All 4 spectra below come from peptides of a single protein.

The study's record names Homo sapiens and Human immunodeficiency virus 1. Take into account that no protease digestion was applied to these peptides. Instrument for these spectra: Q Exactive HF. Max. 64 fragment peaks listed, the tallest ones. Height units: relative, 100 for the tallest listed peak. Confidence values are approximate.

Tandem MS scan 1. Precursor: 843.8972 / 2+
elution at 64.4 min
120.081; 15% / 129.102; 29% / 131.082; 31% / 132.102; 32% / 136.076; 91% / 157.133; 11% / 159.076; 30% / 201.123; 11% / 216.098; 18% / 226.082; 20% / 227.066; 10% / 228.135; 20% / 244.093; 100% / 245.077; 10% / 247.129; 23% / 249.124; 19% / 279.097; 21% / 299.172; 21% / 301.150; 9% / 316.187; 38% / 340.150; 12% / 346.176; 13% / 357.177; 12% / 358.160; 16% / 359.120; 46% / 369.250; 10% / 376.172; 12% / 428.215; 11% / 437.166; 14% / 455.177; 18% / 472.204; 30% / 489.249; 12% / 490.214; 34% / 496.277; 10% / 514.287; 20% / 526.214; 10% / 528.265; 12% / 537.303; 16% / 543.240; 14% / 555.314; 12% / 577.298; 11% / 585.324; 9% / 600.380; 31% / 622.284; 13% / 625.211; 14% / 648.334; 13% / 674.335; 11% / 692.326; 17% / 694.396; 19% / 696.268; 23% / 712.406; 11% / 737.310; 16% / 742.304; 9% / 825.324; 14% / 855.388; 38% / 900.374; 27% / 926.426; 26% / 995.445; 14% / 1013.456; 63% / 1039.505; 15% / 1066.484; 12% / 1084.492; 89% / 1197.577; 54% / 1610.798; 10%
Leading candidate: SAYDGKDYIALNEDL, 99%
Fragment matches:
120.081; 15% <n/a> / 129.102; 29% <n/a> / 131.082; 31% <a2> / 132.102; 32% <y1> / 136.076; 91% <Imm-Y> / 157.133; 11% <n/a> / 159.076; 30% <b2> / 201.123; 11% <n/a> / 216.098; 18% <NE-CO internal> / 226.082; 20% <NE-H2O internal> / 227.066; 10% <ED-H2O internal> / 228.135; 20% <LN internal> / 244.093; 100% <NE internal> / 245.077; 10% <ED internal> / 247.129; 23% <y2> / 249.124; 19% <n/a> / 279.097; 21% <YD internal> / 299.172; 21% <ALN internal> / 301.150; 9% <DGK internal> / 316.187; 38% <n/a> / 340.150; 12% <n/a> / 346.176; 13% <n/a> / 357.177; 12% <LNE internal> / 358.160; 16% <y3-H2O> / 359.120; 46% <NED internal> / 369.250; 10% <n/a> / 376.172; 12% <y3> / 428.215; 11% <ALNE internal> / 437.166; 14% <b4> / 455.177; 18% <n/a> / 472.204; 30% <y4-H2O> / 489.249; 12% <n/a> / 490.214; 34% <y4> / 496.277; 10% <n/a> / 514.287; 20% <n/a> / 526.214; 10% <n/a> / 528.265; 12% <n/a> / 537.303; 16% <n/a> / 543.240; 14% <n/a> / 555.314; 12% <n/a> / 577.298; 11% <n/a> / 585.324; 9% <n/a> / 600.380; 31% <n/a> / 622.284; 13% <b6> / 625.211; 14% <n/a> / 648.334; 13% <n/a> / 674.335; 11% <y6> / 692.326; 17% <n/a> / 694.396; 19% <n/a> / 696.268; 23% <n/a> / 712.406; 11% <n/a> / 737.310; 16% <b7> / 742.304; 9% <n/a> / 825.324; 14% <n/a> / 855.388; 38% <n/a> / 900.374; 27% <b8> / 926.426; 26% <n/a> / 995.445; 14% <b9-H2O> / 1013.456; 63% <b9> / 1039.505; 15% <n/a> / 1066.484; 12% <b10-H2O> / 1084.492; 89% <b10> / 1197.577; 54% <b11> / 1610.798; 10% <n/a>

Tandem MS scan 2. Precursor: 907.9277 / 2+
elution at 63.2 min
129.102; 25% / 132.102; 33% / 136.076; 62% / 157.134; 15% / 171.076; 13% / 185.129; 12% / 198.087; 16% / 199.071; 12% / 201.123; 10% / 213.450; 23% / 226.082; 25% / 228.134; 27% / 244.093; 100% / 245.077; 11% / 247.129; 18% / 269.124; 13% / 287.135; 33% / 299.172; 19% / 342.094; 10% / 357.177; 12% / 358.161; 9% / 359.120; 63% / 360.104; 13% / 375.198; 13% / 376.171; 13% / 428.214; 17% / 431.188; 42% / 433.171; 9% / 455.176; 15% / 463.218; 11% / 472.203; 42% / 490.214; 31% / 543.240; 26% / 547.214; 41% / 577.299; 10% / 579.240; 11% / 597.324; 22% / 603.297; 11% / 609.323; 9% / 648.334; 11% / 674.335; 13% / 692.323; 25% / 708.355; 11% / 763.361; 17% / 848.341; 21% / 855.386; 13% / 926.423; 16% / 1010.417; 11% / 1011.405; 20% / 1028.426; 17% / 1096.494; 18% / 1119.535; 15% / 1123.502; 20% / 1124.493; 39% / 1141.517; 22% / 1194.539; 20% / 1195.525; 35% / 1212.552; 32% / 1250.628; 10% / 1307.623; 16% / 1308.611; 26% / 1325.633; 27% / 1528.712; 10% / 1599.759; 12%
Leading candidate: QSAYDGKDYIALNEDL, 99%
Fragment matches:
129.102; 25% <n/a> / 132.102; 33% <y1> / 136.076; 62% <Imm-Y> / 157.134; 15% <IA-CO internal> / 171.076; 13% <n/a> / 185.129; 12% <IA internal> / 198.087; 16% <b2-H2O> / 199.071; 12% <b2-NH3> / 201.123; 10% <n/a> / 213.450; 23% <n/a> / 226.082; 25% <NE-H2O internal> / 228.134; 27% <LN internal> / 244.093; 100% <NE internal> / 245.077; 11% <ED internal> / 247.129; 18% <y2> / 269.124; 13% <b3-H2O> / 287.135; 33% <b3> / 299.172; 19% <ALN internal> / 342.094; 10% <n/a> / 357.177; 12% <LNE internal> / 358.161; 9% <y3-H2O> / 359.120; 63% <NED internal> / 360.104; 13% <n/a> / 375.198; 13% <n/a> / 376.171; 13% <y3> / 428.214; 17% <ALNE internal> / 431.188; 42% <n/a> / 433.171; 9% <b4-NH3> / 455.176; 15% <n/a> / 463.218; 11% <DYIA internal> / 472.203; 42% <y4-H2O> / 490.214; 31% <y4> / 543.240; 26% <n/a> / 547.214; 41% <b5-H2O> / 577.299; 10% <n/a> / 579.240; 11% <n/a> / 597.324; 22% <n/a> / 603.297; 11% <y5> / 609.323; 9% <n/a> / 648.334; 11% <n/a> / 674.335; 13% <y6> / 692.323; 25% <n/a> / 708.355; 11% <n/a> / 763.361; 17% <n/a> / 848.341; 21% <b8-NH3> / 855.386; 13% <n/a> / 926.423; 16% <n/a> / 1010.417; 11% <b9-H2O> / 1011.405; 20% <b9-NH3> / 1028.426; 17% <b9> / 1096.494; 18% <n/a> / 1119.535; 15% <n/a> / 1123.502; 20% <b10-H2O> / 1124.493; 39% <b10-NH3> / 1141.517; 22% <b10> / 1194.539; 20% <b11-H2O> / 1195.525; 35% <b11-NH3> / 1212.552; 32% <b11> / 1250.628; 10% <y11> / 1307.623; 16% <b12-H2O> / 1308.611; 26% <b12-NH3> / 1325.633; 27% <b12> / 1528.712; 10% <y13> / 1599.759; 12% <y14>

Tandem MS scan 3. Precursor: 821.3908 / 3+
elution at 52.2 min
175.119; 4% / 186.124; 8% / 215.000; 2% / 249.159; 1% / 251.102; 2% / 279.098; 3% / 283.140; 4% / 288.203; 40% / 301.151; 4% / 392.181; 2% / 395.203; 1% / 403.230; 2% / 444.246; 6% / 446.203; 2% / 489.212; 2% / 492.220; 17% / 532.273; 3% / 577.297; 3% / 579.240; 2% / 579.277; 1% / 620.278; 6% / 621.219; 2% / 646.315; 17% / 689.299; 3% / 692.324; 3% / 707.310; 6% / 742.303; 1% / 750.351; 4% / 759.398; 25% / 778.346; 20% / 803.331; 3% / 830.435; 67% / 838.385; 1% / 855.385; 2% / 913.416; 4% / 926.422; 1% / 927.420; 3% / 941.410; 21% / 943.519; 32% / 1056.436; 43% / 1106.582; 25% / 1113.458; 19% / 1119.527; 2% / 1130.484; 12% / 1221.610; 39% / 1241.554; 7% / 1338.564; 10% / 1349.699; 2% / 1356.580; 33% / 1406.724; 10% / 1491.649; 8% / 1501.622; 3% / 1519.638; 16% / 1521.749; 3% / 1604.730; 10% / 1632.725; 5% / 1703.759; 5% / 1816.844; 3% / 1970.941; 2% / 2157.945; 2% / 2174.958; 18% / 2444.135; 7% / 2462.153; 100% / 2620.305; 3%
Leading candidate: RGYDQSAYDGKDYIALNEDLR, 99%
Fragment matches:
175.119; 4% <y1> / 186.124; 8% <GK internal> / 215.000; 2% <n/a> / 249.159; 1% <n/a> / 251.102; 2% <YD-CO internal> / 279.098; 3% <YD internal> / 283.140; 4% <n/a> / 288.203; 40% <y2> / 301.151; 4% <DGK internal> / 392.181; 2% <DYI internal> / 395.203; 1% <n/a> / 403.230; 2% <y3> / 444.246; 6% <n/a> / 446.203; 2% <n/a> / 489.212; 2% <n/a> / 492.220; 17% <b4> / 532.273; 3% <y4> / 577.297; 3% <n/a> / 579.240; 2% <n/a> / 579.277; 1% <n/a> / 620.278; 6% <b5> / 621.219; 2% <n/a> / 646.315; 17% <y5> / 689.299; 3% <b6-H2O> / 692.324; 3% <n/a> / 707.310; 6% <b6> / 742.303; 1% <n/a> / 750.351; 4% <a7> / 759.398; 25% <y6> / 778.346; 20% <b7> / 803.331; 3% <n/a> / 830.435; 67% <y7> / 838.385; 1% <n/a> / 855.385; 2% <n/a> / 913.416; 4% <a8> / 926.422; 1% <n/a> / 927.420; 3% <n/a> / 941.410; 21% <b8> / 943.519; 32% <y8> / 1056.436; 43% <b9> / 1106.582; 25% <y9> / 1113.458; 19% <b10> / 1119.527; 2% <n/a> / 1130.484; 12% <n/a> / 1221.610; 39% <y10> / 1241.554; 7% <b11> / 1338.564; 10% <b12-H2O> / 1349.699; 2% <y11> / 1356.580; 33% <b12> / 1406.724; 10% <y12> / 1491.649; 8% <a13> / 1501.622; 3% <b13-H2O> / 1519.638; 16% <b13> / 1521.749; 3% <y13> / 1604.730; 10% <a14> / 1632.725; 5% <b14> / 1703.759; 5% <b15> / 1816.844; 3% <b16> / 1970.941; 2% <y17> / 2157.945; 2% <b19-NH3> / 2174.958; 18% <b19> / 2444.135; 7% <n/a> / 2462.153; 100% <precursor> / 2620.305; 3% <n/a>

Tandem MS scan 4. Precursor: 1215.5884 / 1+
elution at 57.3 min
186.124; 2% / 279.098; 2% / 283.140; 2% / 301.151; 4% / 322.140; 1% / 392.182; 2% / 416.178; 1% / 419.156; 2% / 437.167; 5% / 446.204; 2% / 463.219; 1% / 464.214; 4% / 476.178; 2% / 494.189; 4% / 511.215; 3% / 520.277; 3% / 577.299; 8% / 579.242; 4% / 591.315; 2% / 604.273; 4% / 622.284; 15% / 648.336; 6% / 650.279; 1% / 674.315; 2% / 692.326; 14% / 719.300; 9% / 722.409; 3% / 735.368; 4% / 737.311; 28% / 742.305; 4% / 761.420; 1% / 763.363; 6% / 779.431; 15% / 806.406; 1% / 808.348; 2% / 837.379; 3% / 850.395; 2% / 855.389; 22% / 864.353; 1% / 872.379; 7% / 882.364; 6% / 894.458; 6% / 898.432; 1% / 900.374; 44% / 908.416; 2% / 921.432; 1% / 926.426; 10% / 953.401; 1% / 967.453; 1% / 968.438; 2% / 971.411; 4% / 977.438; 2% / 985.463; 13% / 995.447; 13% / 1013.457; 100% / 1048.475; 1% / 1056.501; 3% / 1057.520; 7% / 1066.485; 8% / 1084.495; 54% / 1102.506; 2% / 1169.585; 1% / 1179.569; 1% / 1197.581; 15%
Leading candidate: SAYDGKDYIAL, 99%
Fragment matches:
186.124; 2% <GK internal> / 279.098; 2% <YD internal> / 283.140; 2% <n/a> / 301.151; 4% <DGK internal> / 322.140; 1% <b3> / 392.182; 2% <DYI internal> / 416.178; 1% <DGKD internal> / 419.156; 2% <n/a> / 437.167; 5% <b4> / 446.204; 2% <n/a> / 463.219; 1% <DYIA internal> / 464.214; 4% <YDGK internal> / 476.178; 2% <b5-H2O> / 494.189; 4% <b5> / 511.215; 3% <n/a> / 520.277; 3% <KDYI internal> / 577.299; 8% <n/a> / 579.242; 4% <n/a> / 591.315; 2% <n/a> / 604.273; 4% <b6-H2O> / 622.284; 15% <b6> / 648.336; 6% <n/a> / 650.279; 1% <n/a> / 674.315; 2% <n/a> / 692.326; 14% <n/a> / 719.300; 9% <b7-H2O> / 722.409; 3% <y6> / 735.368; 4% <n/a> / 737.311; 28% <b7> / 742.305; 4% <n/a> / 761.420; 1% <y7-H2O> / 763.363; 6% <n/a> / 779.431; 15% <y7> / 806.406; 1% <n/a> / 808.348; 2% <n/a> / 837.379; 3% <n/a> / 850.395; 2% <n/a> / 855.389; 22% <n/a> / 864.353; 1% <n/a> / 872.379; 7% <a8> / 882.364; 6% <b8-H2O> / 894.458; 6% <y8> / 898.432; 1% <n/a> / 900.374; 44% <b8> / 908.416; 2% <n/a> / 921.432; 1% <n/a> / 926.426; 10% <n/a> / 953.401; 1% <n/a> / 967.453; 1% <n/a> / 968.438; 2% <n/a> / 971.411; 4% <n/a> / 977.438; 2% <n/a> / 985.463; 13% <a9> / 995.447; 13% <b9-H2O> / 1013.457; 100% <b9> / 1048.475; 1% <n/a> / 1056.501; 3% <a10> / 1057.520; 7% <y9> / 1066.485; 8% <b10-H2O> / 1084.495; 54% <b10> / 1102.506; 2% <n/a> / 1169.585; 1% <n/a> / 1179.569; 1% <n/a> / 1197.581; 15% <precursor-H2O>

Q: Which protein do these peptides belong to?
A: HLA class I histocompatibility antigen, C alpha chain (HLA-C, P10321, Homo sapiens).

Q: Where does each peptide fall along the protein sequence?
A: RGYDQSAYDGKDYIALNEDLR (135-155), QSAYDGKDYIALNEDL (139-154), SAYDGKDYIAL (140-150), SAYDGKDYIALNEDL (140-154).

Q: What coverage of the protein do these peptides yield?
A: The peptides cover 21 of the 366 residues, i.e. 6%.